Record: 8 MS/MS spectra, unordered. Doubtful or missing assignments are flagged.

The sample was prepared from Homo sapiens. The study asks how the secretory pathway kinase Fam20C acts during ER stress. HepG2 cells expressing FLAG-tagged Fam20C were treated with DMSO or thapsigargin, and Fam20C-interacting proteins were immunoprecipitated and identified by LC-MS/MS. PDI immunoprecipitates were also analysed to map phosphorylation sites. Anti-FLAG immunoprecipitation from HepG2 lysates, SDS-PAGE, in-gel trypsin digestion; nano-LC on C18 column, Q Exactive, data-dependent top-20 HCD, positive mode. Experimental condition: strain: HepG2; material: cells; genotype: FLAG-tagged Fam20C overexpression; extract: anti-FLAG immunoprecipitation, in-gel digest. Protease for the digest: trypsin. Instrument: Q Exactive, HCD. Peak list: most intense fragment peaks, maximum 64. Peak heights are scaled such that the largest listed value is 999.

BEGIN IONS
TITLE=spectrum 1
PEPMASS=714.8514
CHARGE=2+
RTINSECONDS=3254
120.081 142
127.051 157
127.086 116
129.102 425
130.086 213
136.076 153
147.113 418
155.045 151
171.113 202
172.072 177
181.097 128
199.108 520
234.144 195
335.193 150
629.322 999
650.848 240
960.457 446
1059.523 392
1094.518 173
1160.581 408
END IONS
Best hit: GNPTVEVDLFTSK with a sodium ion in place of a proton (+21.982 Da); the site is not settled (prob. 90%)
Peak assignments: immonium F (120.081) | y1-H2O (129.102) | y1-NH3 (130.086) | y1 (147.113) | b2-NH3 (155.045) | PT-CO internal (171.113) | b2 (172.072) | PT-H2O internal (181.097) | PT internal (199.108) | y2 (234.144) | y3 (335.193) | y11++ (629.322) | y8 (960.457) | y9 (1059.523) | b10 (1094.518) | y10 (1160.581)

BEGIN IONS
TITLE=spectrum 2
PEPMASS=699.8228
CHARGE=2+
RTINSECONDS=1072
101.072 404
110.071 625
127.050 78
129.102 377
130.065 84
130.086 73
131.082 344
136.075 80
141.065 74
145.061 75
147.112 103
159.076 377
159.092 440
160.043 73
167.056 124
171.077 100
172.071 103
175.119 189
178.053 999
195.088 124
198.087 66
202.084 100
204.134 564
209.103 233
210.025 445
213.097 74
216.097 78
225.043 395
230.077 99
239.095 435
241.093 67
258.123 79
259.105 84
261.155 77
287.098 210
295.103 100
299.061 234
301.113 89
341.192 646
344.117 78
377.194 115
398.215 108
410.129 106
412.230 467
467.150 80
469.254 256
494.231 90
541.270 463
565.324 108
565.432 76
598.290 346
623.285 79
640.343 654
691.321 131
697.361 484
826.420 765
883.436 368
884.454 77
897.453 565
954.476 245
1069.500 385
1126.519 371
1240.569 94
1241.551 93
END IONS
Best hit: ASNGD[+57.0215]AWVEAHGK (prob. 45%); or ASNGDAWVE[+57.0215]AHGK (prob. 20%); or ASNGDAWVEAH[+57.0215]GK (prob. 5%)
Peak assignments (best match): immonium H (110.071) | y1-H2O (129.102) | y1-NH3 (130.086) | a2 (131.082) | b2-H2O (141.065) | y1 (147.112) | b2 (159.076) | immonium W (159.092) | NG internal (172.071) | HG internal (195.088) | SN internal (202.084) | y2 (204.134) | AH internal (209.103) | GD[+57.0215] internal (230.077) | SNG-H2O internal (241.093) | AW internal (258.123) | SNG internal (259.105) | GD[+57.0215]A internal (301.113) | y3 (341.192) | NGD[+57.0215] internal (344.117) | y4 (412.230) | y5 (541.270) | y6 (640.343) | y7 (826.420) | y8 (897.453) | y9 (1069.500) | y10 (1126.519) | y11 (1240.569)

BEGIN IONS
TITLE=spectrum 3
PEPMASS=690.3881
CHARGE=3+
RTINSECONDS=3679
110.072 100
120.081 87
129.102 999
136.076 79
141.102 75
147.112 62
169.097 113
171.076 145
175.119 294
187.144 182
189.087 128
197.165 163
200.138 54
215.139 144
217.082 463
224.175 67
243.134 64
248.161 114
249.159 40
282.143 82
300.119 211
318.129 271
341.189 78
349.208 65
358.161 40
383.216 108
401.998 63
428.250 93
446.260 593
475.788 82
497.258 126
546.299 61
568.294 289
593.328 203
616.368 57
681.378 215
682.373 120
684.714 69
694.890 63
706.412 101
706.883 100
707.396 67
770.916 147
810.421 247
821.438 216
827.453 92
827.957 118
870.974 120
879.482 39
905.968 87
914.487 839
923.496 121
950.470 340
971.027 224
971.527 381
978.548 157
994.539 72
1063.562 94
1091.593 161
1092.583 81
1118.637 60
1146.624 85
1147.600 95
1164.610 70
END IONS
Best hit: no confident match

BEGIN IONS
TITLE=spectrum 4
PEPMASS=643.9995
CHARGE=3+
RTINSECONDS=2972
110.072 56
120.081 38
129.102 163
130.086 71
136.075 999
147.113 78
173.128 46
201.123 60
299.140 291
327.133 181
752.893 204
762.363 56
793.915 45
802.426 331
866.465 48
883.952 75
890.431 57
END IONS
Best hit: YYVTIIDAPGHRDFIK plus a sodium ion in place of a proton (+21.982 Da), site not determined (prob. 40%)
Peak assignments: immonium H (110.072) | immonium F (120.081) | y1-H2O (129.102) | y1-NH3 (130.086) | immonium Y (136.075) | y1 (147.113) | VT-CO internal (173.128) | VT internal (201.123) | a2 (299.140) | b2 (327.133) | y13++ (752.893) | b13++ (762.363) | y14-NH3++ (793.915) | y14++ (802.426) | y15++ (883.952) | b7 (890.431)

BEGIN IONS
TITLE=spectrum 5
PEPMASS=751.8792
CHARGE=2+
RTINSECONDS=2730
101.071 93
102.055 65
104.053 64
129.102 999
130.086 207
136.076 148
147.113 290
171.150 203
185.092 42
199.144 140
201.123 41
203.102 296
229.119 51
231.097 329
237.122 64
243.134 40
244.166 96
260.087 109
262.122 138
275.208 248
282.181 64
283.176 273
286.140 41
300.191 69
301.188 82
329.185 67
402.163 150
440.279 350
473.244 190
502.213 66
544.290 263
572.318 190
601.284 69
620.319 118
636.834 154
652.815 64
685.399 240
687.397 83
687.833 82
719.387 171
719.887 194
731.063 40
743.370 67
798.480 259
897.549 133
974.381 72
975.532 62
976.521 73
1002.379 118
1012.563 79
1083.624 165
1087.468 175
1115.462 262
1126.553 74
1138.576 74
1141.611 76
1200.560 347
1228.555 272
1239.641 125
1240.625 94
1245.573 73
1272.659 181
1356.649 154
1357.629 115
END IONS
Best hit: TEMENEFVLIKK and a sodium ion in place of a proton (+21.982 Da), position not fixed by the fragments (prob. 90%)
Peak assignments: immonium E (102.055) | immonium M (104.053) | y1-H2O (129.102) | y1-NH3 (130.086) | y1 (147.113) | a2 (203.102) | b2 (231.097) | y2 (275.208) | y10++ (636.834) | prec-NH3++ (743.370) | b8 (1002.379) | y8 (1012.563) | a9 (1087.468) | b9 (1115.462) | y9 (1141.611) | a10 (1200.560) | b10 (1228.555) | y10 (1272.659) | b11 (1356.649)

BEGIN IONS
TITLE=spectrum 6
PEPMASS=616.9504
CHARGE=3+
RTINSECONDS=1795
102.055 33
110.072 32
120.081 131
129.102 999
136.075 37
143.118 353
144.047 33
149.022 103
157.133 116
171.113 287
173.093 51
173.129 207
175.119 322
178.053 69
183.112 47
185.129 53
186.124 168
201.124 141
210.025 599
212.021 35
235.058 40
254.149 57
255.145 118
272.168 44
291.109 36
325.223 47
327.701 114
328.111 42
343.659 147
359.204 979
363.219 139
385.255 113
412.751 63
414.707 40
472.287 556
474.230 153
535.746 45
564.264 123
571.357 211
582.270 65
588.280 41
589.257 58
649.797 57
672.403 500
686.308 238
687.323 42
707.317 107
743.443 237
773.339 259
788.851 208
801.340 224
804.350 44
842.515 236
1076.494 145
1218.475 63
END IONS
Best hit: SGKYDLDFKSPDDPSR plus a sodium ion in place of a proton (+21.982 Da), site not determined (prob. 90%)
Peak assignments: immonium F (120.081) | immonium Y (136.075) | y1 (175.119) | b3-H2O (255.145) | PDD internal (328.111) | b6++ (343.659) | y3 (359.204) | y4 (474.230) | b10++ (582.270) | y5 (589.257) | b6 (686.308) | y12++ (707.317) | y7 (773.339) | y13++ (788.851) | b7 (801.340) | b9 (1076.494)

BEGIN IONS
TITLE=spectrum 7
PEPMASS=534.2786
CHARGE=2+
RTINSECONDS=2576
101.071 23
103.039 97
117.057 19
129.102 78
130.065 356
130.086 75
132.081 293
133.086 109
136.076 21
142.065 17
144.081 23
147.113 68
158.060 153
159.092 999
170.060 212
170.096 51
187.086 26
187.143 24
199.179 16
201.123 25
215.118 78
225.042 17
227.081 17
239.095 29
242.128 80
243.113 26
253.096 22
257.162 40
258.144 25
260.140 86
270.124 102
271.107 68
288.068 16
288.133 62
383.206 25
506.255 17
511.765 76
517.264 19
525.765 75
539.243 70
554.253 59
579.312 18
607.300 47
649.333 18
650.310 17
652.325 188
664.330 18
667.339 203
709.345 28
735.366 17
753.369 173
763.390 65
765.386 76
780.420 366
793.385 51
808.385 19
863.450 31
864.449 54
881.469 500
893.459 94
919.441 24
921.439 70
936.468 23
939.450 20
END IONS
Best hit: WTLLQEQK with a sodium ion in place of a proton (+21.982 Da); the site is not settled (prob. 90%)
Peak assignments: immonium Q (101.071) | y1-H2O (129.102) | y1-NH3 (130.086) | y1 (147.113) | immonium W (159.092) | y2-H2O (257.162) | y2-NH3 (258.144) | a2 (260.140) | b2-H2O (270.124) | b2 (288.133) | b3-H2O (383.206) | LLQE[+21.9819] internal (506.255) | prec-NH3++ (525.765) | y4 (554.253) | y5-H2O (649.333) | y5-NH3 (650.310) | y5 (667.339) | y6-NH3 (763.390) | a6 (765.386) | y6 (780.420) | b6 (793.385) | y7-H2O (863.450) | y7-NH3 (864.449) | y7 (881.469) | b7 (921.439)

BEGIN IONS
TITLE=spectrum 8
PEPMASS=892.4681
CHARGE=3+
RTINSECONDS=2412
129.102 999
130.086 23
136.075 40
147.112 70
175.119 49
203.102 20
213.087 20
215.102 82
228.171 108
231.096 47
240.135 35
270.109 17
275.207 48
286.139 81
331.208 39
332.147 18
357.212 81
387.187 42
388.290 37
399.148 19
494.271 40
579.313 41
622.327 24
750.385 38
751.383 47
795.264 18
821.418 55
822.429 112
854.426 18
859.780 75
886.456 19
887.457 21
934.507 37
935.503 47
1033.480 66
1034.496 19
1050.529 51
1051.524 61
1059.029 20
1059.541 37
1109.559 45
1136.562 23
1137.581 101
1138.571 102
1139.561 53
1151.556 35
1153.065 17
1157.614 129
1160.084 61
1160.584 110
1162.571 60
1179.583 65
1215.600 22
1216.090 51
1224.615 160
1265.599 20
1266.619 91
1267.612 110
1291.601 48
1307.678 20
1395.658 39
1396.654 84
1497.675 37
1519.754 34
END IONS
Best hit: VKETTYYDVLGVKPNATQEELKK with a sodium ion in place of a proton (+21.982 Da); the site is not settled (prob. 40%)
Peak assignments: y1-H2O (129.102) | y1-NH3 (130.086) | immonium Y (136.075) | y1 (147.112) | b2 (228.171) | y2 (275.207) | ETT internal (332.147) | b3 (357.212) | y3 (388.290) | y10++ (579.313) | b13-NH3++ (751.383) | prec-H2O+++ (886.456) | y16-NH3++ (887.457) | y18-NH3++ (1050.529) | y18++ (1059.029) | y19++ (1109.559) | y10 (1157.614) | y20++ (1160.084) | y20++ 13C (1160.584) | y21-H2O++ (1215.600) | y21-NH3++ (1216.090) | y21++ (1224.615) | b11 (1291.601)